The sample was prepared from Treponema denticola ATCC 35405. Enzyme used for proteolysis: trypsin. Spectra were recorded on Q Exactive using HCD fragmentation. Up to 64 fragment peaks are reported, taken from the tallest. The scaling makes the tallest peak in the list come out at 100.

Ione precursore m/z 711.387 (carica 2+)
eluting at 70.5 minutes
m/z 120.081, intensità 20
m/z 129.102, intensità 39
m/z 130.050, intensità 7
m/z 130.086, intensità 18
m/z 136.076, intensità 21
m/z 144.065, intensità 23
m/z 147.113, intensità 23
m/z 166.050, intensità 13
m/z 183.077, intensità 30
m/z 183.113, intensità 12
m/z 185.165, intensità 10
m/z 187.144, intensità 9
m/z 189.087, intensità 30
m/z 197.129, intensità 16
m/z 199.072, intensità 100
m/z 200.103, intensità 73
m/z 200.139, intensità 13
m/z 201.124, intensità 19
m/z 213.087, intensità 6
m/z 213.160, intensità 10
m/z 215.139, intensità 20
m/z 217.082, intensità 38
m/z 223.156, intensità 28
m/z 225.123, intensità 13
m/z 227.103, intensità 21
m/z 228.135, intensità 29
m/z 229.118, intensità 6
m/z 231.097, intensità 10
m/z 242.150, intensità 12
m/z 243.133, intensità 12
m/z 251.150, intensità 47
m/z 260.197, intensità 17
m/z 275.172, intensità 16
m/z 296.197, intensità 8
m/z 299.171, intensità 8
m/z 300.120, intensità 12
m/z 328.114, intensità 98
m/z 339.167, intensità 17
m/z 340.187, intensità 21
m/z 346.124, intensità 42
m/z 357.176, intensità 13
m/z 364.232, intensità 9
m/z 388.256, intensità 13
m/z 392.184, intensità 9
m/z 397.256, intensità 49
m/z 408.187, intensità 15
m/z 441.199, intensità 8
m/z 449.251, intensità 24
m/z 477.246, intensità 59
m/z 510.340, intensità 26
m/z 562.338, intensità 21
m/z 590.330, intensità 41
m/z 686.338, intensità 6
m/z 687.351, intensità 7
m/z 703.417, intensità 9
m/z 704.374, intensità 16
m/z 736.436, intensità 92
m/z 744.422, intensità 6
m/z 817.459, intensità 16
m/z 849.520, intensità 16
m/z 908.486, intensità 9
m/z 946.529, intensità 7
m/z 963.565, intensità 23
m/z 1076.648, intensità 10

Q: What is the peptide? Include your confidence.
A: DTELNLPELHIK - 99%

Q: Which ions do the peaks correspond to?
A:
ion	m/z
y1-H2O	129.102
y1-NH3	130.086
y1	147.113
a2	189.087
b2-H2O	199.072
LN-CO internal	200.139
TE-H2O internal	213.087
EL-CO internal	215.139
b2	217.082
LH-CO internal	223.156
EL-H2O internal	225.123
PE internal	227.103
LN internal	228.135
TE internal	231.097
EL internal	243.133
LH internal	251.150
y2	260.197
b3-H2O	328.114
ELN-H2O internal	339.167
LPE internal	340.187
b3	346.124
ELN internal	357.176
LHI internal	364.232
y3	397.256
b4-H2O	441.199
PELH internal	477.246
y4	510.340
PELHI internal	590.330
b6	686.338
y6	736.436
y7	849.520
y8-NH3	946.529
y8	963.565
y9	1076.648
Probably co-isolated: AQVTLYDIQLGAK, 2+, precursor 710.40. Ions: b2 200.103, y3 275.172, b3 299.171, y4 388.256, y7 744.422